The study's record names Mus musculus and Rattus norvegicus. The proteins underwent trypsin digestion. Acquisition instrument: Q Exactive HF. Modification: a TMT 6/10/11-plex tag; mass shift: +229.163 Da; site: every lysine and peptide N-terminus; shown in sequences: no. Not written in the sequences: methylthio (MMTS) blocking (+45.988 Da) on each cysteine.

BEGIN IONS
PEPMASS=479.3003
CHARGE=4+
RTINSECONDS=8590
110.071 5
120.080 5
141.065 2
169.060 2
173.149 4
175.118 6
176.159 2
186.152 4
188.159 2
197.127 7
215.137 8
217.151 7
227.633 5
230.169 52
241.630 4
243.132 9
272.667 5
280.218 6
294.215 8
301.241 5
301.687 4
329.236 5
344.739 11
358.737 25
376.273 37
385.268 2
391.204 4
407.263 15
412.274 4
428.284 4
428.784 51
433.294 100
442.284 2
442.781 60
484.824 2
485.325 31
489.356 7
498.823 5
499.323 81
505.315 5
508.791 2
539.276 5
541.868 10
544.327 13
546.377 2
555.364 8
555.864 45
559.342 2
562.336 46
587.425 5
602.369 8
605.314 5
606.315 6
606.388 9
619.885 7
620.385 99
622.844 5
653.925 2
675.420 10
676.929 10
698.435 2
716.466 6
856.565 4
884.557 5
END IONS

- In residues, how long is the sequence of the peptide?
  The peptide has 11 residues.

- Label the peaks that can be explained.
  y1 +K (376.273), y2 +G (433.294), y2++ (217.151), y3 +E (562.336), y4 +L (675.420), b1 +K (587.425), b1++ (294.215), b2 +E (716.466), b2++ (358.737), b3++ +P (407.263), b4 +A (884.557), b4++ (442.781), b5++ +L (499.323), b6++ +L (555.864), b7++ +E (620.385), b8++ +L (676.929), y3-H2O (544.327), y3-H2O++ (272.667), a4 (856.565), int(LE-CO) (215.137), int(LE) (243.132), cleaved tag (230.169)

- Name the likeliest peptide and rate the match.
  1) KEPALLELEGK - 99%

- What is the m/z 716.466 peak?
  m/z 716.466: b2, the first 2 residues (KE), charge 1+.

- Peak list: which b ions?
  b1, b2, b3, b4, b5, b6, b7 and b8.

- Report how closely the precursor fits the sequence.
  The m/z should be 479.3024 in theory, so the error is -4.4 ppm.

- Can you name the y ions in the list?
  y1, y2, y3 and y4.